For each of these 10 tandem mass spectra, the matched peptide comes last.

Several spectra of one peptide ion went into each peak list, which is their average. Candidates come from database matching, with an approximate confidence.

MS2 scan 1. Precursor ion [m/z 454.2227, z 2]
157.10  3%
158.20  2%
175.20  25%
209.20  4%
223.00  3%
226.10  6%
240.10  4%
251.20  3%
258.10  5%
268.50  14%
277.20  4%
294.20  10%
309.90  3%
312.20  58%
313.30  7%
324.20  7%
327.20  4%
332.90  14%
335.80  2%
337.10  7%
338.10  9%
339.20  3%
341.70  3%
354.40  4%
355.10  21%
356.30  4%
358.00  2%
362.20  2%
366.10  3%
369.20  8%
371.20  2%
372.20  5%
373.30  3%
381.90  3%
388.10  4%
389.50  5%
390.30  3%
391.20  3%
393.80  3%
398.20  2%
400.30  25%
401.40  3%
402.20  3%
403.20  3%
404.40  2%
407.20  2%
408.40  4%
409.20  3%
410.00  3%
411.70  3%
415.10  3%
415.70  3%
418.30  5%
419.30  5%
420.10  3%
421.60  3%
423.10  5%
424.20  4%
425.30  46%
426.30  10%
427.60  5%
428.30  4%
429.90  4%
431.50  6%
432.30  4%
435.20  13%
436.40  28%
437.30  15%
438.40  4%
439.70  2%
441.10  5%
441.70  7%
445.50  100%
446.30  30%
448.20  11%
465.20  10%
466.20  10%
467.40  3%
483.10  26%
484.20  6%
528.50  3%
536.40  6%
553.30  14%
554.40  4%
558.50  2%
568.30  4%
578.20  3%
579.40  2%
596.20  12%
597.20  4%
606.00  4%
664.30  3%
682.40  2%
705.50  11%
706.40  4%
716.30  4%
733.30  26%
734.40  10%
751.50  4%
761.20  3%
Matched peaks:
| m/z | ion |
|---|---|
| 157.10 | y1-18 |
| 175.20 | y1 |
| 226.10 | b2 |
| 294.20 | y2-18 |
| 312.20 | y2 |
| 327.20 | a3 |
| 337.10 | b3-18 |
| 338.10 | b3-17 |
| 355.10 | b3 |
| 356.30 | b3+i |
| 407.20 | y3-18 |
| 425.30 | y3 |
| 426.30 | y3+i |
| 445.50 | precursor-18^2 |
| 465.20 | b4-18 |
| 466.20 | b4-17 |
| 467.40 | b4-17+i |
| 483.10 | b4 |
| 484.20 | b4+i |
| 553.30 | y4 |
| 554.40 | y4+i |
| 578.20 | b5-18 |
| 596.20 | b5 |
| 597.20 | b5+i |
| 664.30 | y5-18 |
| 682.40 | y5 |
| 716.30 | b6-17 |
| 733.30 | b6 |
| 734.40 | b6+i |
Candidate sequences: {"Q(-17.03)NEQLHR": "99%"}
Mods: cyclisation to pyroglutamate on Q1 | Cleavages seen: 5 of 6

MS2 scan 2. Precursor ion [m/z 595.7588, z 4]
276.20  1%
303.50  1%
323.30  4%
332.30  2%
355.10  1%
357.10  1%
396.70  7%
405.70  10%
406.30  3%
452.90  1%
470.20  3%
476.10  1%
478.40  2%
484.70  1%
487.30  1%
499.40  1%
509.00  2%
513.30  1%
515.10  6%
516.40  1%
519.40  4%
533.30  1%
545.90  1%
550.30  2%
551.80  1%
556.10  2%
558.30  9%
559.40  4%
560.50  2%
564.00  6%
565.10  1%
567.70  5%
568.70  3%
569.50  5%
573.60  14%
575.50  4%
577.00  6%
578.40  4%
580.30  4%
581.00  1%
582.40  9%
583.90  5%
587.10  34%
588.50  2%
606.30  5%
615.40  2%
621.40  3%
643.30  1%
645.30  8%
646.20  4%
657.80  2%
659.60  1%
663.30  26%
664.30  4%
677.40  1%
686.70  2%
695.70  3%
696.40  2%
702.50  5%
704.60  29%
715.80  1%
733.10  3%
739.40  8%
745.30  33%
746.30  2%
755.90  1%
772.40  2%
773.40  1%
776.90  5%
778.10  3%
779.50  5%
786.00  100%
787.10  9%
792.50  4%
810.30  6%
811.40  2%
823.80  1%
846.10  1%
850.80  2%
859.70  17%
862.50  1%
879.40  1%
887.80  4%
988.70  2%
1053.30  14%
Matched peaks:
| m/z | ion |
|---|---|
| 405.70 | y7^2 |
| 519.40 | y4 |
| 573.60 | b14^3 |
| 606.30 | y5 |
| 645.30 | y6-18 |
| 663.30 | y6 |
| 664.30 | y6+i |
| 704.60 | b12^2 |
| 745.30 | b19^3 |
| 786.00 | b13^2 |
| 810.30 | y7 |
| 811.40 | y7+i |
| 859.70 | b14^2 |
| 1053.30 | b18^2 |
Candidate sequences: {"KSAEELDKEM(+15.99)DDYFGSNEKE": "90%"}
Mods: oxidation on M10 | Cleavages seen: 7 of 19

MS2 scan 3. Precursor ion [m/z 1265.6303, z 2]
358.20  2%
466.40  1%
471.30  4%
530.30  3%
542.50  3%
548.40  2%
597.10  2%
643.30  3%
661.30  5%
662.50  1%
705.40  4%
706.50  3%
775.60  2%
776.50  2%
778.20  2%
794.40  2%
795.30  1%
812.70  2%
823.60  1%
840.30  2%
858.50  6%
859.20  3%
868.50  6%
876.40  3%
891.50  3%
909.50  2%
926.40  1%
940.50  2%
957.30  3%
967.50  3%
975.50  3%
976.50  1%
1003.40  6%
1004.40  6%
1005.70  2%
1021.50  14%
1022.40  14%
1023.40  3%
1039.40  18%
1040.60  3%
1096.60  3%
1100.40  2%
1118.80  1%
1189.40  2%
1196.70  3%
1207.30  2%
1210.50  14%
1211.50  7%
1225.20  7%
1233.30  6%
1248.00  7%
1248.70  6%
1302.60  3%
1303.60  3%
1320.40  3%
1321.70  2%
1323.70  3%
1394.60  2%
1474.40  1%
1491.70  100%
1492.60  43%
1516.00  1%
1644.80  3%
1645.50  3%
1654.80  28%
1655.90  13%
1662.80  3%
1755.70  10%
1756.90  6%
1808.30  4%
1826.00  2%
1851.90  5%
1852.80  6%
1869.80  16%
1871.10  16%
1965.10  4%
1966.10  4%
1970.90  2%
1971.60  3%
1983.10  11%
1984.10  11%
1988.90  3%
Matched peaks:
| m/z | ion |
|---|---|
| 358.20 | y3 |
| 471.30 | y4 |
| 530.30 | b5-18 |
| 643.30 | b6-18 |
| 661.30 | b6 |
| 705.40 | y6 |
| 859.20 | b8-17 |
| 868.50 | y7 |
| 876.40 | b8 |
| 967.50 | y8 |
| 1021.50 | b9-18 |
| 1022.40 | b9-17 |
| 1023.40 | b9-17+i |
| 1039.40 | b9 |
| 1040.60 | b9+i |
| 1096.60 | y9 |
| 1189.40 | b11-18 |
| 1210.50 | y10 |
| 1211.50 | y10+i |
| 1302.60 | b12-18 |
| 1323.70 | y11 |
| 1394.60 | y12 |
| 1491.70 | y13 |
| 1492.60 | y13+i |
| 1644.80 | b15-18 |
| 1654.80 | y14 |
| 1655.90 | y14+i |
| 1662.80 | b15 |
| 1755.70 | y15 |
| 1851.90 | y16-18 |
| 1869.80 | y16 |
| 1970.90 | b17-18 |
| 1983.10 | y17 |
| 1984.10 | y17+i |
| 1988.90 | b17 |
Candidate sequences: {"M(+15.99)ADTIINTYPAINEVYYALPNK": "99%"}
Mods: oxidation on M1 | Cleavages seen: 15 of 21

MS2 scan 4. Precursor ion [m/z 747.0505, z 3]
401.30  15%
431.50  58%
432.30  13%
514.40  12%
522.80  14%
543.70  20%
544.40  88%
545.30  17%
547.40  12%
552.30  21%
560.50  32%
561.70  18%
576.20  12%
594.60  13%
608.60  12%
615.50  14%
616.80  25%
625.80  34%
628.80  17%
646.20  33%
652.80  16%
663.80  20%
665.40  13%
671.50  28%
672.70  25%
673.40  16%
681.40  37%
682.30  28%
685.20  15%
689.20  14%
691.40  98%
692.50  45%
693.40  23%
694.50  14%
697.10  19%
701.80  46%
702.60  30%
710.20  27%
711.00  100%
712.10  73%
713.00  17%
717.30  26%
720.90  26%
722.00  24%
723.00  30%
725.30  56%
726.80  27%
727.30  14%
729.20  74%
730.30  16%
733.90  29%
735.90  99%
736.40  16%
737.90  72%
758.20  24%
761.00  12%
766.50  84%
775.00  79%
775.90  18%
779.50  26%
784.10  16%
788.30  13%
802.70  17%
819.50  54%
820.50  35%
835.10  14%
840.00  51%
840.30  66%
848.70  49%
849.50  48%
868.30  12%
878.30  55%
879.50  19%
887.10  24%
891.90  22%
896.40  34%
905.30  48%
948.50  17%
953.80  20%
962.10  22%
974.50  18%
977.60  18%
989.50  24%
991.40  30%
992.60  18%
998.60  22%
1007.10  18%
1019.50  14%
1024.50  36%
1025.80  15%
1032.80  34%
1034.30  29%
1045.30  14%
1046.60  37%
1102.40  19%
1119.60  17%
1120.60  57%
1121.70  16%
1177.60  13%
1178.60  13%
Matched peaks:
| m/z | ion |
|---|---|
| 544.40 | y4 |
| 545.30 | y4+i |
| 691.40 | y5 |
| 692.50 | y5+i |
| 725.30 | b13^2 |
| 729.20 | y12^2 |
| 775.00 | b14^2 |
| 848.70 | b15^2 |
| 896.40 | b8 |
| 905.30 | b16^2 |
| 998.60 | b17^2 |
Candidate sequences: {"LVSHVC(+57.02)SLFTSAFVFNWPK": "98%"}
Mods: carbamidomethylation on C6 | Cleavages seen: 7 of 18

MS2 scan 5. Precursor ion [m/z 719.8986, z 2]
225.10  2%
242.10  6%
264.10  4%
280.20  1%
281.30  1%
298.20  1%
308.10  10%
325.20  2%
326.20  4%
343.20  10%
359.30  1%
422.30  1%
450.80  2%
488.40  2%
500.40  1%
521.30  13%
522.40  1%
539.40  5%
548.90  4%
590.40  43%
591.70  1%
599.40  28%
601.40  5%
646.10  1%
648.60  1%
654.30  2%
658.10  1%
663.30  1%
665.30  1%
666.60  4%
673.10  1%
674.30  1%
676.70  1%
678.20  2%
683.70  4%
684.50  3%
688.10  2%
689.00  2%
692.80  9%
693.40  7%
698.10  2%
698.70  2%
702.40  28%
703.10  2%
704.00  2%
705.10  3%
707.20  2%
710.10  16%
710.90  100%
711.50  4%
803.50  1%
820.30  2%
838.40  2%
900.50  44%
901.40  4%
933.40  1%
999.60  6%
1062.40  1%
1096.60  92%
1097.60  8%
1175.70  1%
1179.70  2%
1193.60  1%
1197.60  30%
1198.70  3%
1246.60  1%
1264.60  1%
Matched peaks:
| m/z | ion |
|---|---|
| 242.10 | b2 |
| 325.20 | b3-18 |
| 326.20 | b3-17 |
| 343.20 | b3 |
| 359.30 | y3 |
| 521.30 | b5-18 |
| 539.40 | b5 |
| 548.90 | y10^2 |
| 590.40 | y11-18^2 |
| 599.40 | y11^2 |
| 601.40 | y5 |
| 710.90 | precursor-18^2 |
| 820.30 | b8-18 |
| 838.40 | b8 |
| 900.50 | y8 |
| 901.40 | y8+i |
| 999.60 | y9 |
| 1096.60 | y10 |
| 1097.60 | y10+i |
| 1197.60 | y11 |
| 1198.70 | y11+i |
Candidate sequences: {"LQTPVPSDIEIAR": "99%"}
Mods: none | Cleavages seen: 6 of 12

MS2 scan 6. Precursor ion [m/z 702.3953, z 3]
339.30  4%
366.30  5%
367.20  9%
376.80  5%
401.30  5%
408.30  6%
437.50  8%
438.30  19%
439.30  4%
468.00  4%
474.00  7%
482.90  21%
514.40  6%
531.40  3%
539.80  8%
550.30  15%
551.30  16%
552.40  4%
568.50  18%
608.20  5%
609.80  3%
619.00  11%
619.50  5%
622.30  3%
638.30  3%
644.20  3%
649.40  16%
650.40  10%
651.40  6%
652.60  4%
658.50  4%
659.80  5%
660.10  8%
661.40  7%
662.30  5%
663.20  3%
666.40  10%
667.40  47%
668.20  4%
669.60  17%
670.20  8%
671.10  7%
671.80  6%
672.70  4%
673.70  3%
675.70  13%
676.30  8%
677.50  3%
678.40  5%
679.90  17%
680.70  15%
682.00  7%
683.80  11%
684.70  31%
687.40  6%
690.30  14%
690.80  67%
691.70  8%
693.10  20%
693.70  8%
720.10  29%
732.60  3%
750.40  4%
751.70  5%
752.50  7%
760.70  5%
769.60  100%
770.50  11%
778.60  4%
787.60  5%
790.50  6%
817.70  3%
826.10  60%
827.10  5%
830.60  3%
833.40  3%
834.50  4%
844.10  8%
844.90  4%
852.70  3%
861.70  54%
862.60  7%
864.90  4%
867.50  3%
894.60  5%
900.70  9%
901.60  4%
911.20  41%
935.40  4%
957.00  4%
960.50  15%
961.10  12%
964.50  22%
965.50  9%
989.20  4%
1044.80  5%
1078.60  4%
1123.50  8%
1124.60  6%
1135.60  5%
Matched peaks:
| m/z | ion |
|---|---|
| 367.20 | b4-17 |
| 401.30 | y3 |
| 438.30 | b5-17 |
| 439.30 | b5-17+i |
| 482.90 | y8^2 |
| 539.80 | y9^2 |
| 550.30 | b6-18 |
| 551.30 | b6-17 or y15^3 |
| 568.50 | y10^2 or b6 |
| 619.00 | y11^2 |
| 649.40 | b7-18 |
| 667.40 | b7 |
| 669.60 | y12^2 |
| 720.10 | y13^2 |
| 752.50 | y6 |
| 769.60 | y14^2 |
| 826.10 | y15^2 |
| 861.70 | y16^2 |
| 867.50 | y7 |
| 900.70 | b18-18^2 |
| 911.20 | y17^2 |
| 960.50 | y18^2 |
| 964.50 | y8 |
| 965.50 | y8+i |
| 1078.60 | y9 |
| 1135.60 | y10 |
Candidate sequences: {"QGVVAIVTTTGNPDTHIILR": "99%"}
Mods: none | Cleavages seen: 14 of 19

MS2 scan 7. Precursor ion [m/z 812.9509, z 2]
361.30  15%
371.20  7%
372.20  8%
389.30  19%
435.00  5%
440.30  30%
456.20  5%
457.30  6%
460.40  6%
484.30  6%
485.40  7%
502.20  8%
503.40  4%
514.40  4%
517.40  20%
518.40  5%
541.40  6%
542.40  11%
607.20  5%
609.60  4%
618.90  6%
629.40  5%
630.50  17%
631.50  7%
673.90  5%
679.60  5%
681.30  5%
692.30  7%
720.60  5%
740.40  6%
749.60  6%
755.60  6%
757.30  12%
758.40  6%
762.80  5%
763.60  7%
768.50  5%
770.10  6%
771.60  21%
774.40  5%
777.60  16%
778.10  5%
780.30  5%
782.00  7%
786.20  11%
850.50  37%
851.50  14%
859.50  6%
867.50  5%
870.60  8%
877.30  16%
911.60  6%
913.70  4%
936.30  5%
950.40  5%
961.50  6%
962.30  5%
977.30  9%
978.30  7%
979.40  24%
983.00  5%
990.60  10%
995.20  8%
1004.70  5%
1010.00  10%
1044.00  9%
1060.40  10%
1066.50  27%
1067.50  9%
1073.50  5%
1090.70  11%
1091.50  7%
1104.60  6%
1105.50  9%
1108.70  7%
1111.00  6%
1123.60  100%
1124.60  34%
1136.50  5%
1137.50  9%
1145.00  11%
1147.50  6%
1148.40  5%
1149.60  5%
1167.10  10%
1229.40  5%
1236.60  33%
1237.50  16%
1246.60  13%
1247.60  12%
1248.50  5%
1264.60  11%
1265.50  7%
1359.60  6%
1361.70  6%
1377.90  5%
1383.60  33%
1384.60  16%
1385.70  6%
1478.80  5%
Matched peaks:
| m/z | ion |
|---|---|
| 361.30 | y3 or a3 |
| 371.20 | b3-18 |
| 372.20 | b3-17 |
| 389.30 | b3 |
| 460.40 | y4 |
| 484.30 | b4-18 |
| 485.40 | b4-17 |
| 502.20 | b4 |
| 517.40 | y5 |
| 518.40 | y5+i |
| 541.40 | b5-18 |
| 542.40 | b5-17 |
| 629.40 | b6-17 |
| 630.50 | y6 |
| 631.50 | y6+i |
| 757.30 | b7-18 |
| 850.50 | y8 |
| 851.50 | y8+i |
| 961.50 | y9-18 |
| 979.40 | y9 |
| 1066.50 | y10 |
| 1067.50 | y10+i |
| 1090.70 | b10-18 |
| 1105.50 | y11-18 |
| 1108.70 | b10 |
| 1123.60 | y11 |
| 1124.60 | y11+i |
| 1147.50 | b11-18 |
| 1148.40 | b11-18+i |
| 1236.60 | y12 |
| 1237.50 | y12+i |
| 1246.60 | b12-18 |
| 1264.60 | b12 |
| 1265.50 | b12+i |
| 1377.90 | b13 |
| 1383.60 | y13 |
| 1384.60 | y13+i |
Candidate sequences: {"QLFIGSEGYLGVITK": "99%"}
Mods: none | Cleavages seen: 11 of 14

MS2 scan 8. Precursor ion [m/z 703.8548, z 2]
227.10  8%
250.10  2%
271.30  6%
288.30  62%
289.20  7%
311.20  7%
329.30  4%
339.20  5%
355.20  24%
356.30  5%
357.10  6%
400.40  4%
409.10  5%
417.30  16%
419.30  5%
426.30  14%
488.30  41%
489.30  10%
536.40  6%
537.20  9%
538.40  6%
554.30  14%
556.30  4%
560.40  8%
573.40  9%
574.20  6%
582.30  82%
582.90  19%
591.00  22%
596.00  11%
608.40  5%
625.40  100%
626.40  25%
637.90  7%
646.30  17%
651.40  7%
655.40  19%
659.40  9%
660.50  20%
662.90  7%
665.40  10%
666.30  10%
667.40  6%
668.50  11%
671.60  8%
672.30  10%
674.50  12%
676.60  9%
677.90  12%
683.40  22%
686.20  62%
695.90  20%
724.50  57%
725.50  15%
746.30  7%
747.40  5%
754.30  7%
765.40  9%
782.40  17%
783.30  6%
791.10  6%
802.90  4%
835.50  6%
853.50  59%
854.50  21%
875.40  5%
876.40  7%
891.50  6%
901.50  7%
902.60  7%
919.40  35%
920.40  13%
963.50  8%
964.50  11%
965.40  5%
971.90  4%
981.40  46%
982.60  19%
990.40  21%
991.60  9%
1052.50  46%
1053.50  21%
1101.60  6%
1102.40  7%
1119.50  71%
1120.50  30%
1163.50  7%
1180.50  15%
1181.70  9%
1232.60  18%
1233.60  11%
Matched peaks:
| m/z | ion |
|---|---|
| 227.10 | b2 |
| 288.30 | y2 |
| 355.20 | b3 |
| 356.30 | b3+i |
| 409.10 | b4-17 |
| 417.30 | y3 |
| 426.30 | b4 |
| 488.30 | y4 |
| 489.30 | y4+i |
| 536.40 | b5-18 |
| 537.20 | b5-17 |
| 554.30 | b5 |
| 560.40 | b10^2 |
| 591.00 | y10^2 |
| 625.40 | y5 |
| 626.40 | y5+i |
| 655.40 | y11^2 or a6 |
| 665.40 | b6-18 |
| 666.30 | b6-17 |
| 667.40 | b6-17+i |
| 683.40 | b6 |
| 724.50 | y6 |
| 725.50 | y6+i |
| 765.40 | b7-17 |
| 782.40 | b7 |
| 783.30 | b7+i |
| 835.50 | y7-18 |
| 853.50 | y7 |
| 854.50 | y7+i |
| 891.50 | a8 |
| 901.50 | b8-18 |
| 919.40 | b8 |
| 920.40 | b8+i |
| 963.50 | y8-18 |
| 964.50 | y8-17 |
| 965.40 | y8-17+i |
| 981.40 | y8 |
| 982.60 | y8+i |
| 990.40 | b9 |
| 991.60 | b9+i |
| 1052.50 | y9 |
| 1053.50 | y9+i |
| 1101.60 | b10-18 |
| 1102.40 | b10-17 |
| 1119.50 | b10 |
| 1120.50 | b10+i |
| 1163.50 | y10-17 |
| 1180.50 | y10 |
| 1181.70 | y10+i |
| 1232.60 | b11 |
| 1233.60 | b11+i |
Candidate sequences: {"PEQAQEVHAEIR": "99%"}
Mods: none | Cleavages seen: 10 of 11

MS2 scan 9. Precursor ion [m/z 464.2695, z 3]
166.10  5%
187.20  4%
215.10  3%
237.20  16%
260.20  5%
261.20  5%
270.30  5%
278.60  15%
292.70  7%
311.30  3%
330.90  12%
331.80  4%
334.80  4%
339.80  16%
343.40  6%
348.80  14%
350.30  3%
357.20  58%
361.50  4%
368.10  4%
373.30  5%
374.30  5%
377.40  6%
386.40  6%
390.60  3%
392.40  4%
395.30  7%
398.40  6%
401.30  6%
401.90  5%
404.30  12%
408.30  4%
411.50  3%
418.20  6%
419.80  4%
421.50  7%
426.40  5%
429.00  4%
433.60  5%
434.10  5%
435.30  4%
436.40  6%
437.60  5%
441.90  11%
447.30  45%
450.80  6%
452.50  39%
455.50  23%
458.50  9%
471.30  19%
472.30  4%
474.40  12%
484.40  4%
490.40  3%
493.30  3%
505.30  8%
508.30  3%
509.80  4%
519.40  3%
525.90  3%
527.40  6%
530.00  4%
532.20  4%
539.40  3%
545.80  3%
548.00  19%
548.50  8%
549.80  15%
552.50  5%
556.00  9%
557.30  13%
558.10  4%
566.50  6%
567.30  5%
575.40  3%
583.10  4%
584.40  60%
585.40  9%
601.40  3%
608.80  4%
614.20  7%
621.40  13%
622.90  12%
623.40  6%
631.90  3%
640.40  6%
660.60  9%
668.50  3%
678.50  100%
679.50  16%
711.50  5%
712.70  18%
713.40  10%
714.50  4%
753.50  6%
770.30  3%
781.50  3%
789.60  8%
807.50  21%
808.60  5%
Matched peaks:
| m/z | ion |
|---|---|
| 260.20 | y2 |
| 330.90 | y6-18^2 |
| 339.80 | y6^2 |
| 357.20 | b6^2 or b3 |
| 373.30 | y3 |
| 404.30 | y7^2 |
| 458.50 | precursor-18^3 |
| 471.30 | b4 |
| 472.30 | b4+i |
| 474.40 | y4 |
| 557.30 | b10-18^2 |
| 584.40 | b5 |
| 585.40 | b5+i |
| 621.40 | y5 |
| 622.90 | b11^2 or y11-18^2 |
| 678.50 | y6 |
| 679.50 | y6+i |
| 713.40 | b6 |
| 714.50 | b6+i |
| 807.50 | y7 |
| 808.60 | y7+i |
Candidate sequences: {"KLDNLEGFTIIK": "99%"}
Mods: none | Cleavages seen: 7 of 11

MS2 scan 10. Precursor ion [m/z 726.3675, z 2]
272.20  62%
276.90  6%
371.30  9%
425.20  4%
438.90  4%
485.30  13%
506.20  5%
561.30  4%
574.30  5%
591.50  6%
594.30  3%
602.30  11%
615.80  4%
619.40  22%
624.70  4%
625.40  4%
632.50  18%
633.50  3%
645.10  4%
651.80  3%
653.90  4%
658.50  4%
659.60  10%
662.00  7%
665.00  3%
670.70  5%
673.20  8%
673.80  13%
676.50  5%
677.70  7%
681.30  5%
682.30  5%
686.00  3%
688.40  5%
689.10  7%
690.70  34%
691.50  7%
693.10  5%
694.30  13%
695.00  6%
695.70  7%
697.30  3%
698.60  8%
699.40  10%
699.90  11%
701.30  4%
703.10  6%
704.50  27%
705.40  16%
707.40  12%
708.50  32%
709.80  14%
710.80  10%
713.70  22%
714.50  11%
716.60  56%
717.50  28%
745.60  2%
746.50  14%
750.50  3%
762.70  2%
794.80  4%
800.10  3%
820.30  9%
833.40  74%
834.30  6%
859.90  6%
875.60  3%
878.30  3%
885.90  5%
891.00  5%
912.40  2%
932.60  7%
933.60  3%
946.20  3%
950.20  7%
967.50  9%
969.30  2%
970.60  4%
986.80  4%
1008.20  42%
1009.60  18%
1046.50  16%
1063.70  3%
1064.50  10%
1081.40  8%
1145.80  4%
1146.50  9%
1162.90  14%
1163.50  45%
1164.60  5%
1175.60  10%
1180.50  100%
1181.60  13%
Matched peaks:
| m/z | ion |
|---|---|
| 272.20 | y2 |
| 371.30 | y3 |
| 485.30 | y4 |
| 602.30 | b5-17 |
| 619.40 | b5 |
| 632.50 | y5 |
| 633.50 | y5+i |
| 688.40 | b6-18 |
| 746.50 | y6 |
| 820.30 | b7 |
| 833.40 | y7 |
| 834.30 | y7+i |
| 932.60 | y8 |
| 933.60 | y8+i |
| 967.50 | b8 |
| 1046.50 | y9 |
| 1064.50 | b9-17 |
| 1081.40 | b9 |
| 1163.50 | b10-17 |
| 1164.60 | b10-17+i |
| 1175.60 | y10 |
| 1180.50 | b10 |
| 1181.60 | b10+i |
Candidate sequences: {"IYENVSNFNVPR": "99%"}
Mods: none | Cleavages seen: 9 of 11

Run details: The sample was obtained from Schizosaccharomyces pombe. These are CID spectra. MS2 resolution: low (0.5 m/z tolerance).